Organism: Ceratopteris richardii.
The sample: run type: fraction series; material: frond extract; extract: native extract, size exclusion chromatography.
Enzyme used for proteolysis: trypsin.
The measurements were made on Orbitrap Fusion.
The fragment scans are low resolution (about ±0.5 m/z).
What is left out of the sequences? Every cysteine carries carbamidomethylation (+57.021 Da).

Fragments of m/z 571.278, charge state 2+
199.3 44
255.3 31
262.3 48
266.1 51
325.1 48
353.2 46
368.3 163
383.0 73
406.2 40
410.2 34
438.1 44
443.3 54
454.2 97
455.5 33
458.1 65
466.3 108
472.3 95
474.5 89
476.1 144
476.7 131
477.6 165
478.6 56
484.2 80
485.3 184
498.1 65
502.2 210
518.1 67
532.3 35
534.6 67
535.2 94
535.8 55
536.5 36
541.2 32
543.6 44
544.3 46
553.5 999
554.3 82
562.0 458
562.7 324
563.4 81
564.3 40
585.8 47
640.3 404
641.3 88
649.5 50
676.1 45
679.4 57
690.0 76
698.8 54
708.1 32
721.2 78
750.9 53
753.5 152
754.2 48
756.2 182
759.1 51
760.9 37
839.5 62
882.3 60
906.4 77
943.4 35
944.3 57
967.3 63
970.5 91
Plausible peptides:
  ATSELSSYQR, 0.99
Elemental formula: C47H76N14O19
Monoisotopic mass: 1140.5411 Da
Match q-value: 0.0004
From protein: Proteasome subunit alpha type (KP509_06G076500, A0A8T2UHY3)
Location: 52-61
Precursor neutral mass: 1140.541 Da
Stretches of unproven order: A1-T2, S3-E4, Q9-R10
Peak identities:
  368.3 y6-H2O++
  466.3 y3
  485.3 y8++
  502.2 b5
  553.5 y4
  554.3 y4 isotope
  562.0 parent-H2O++
  640.3 y5
  641.3 y5 isotope
  753.5 y6
  839.5 b8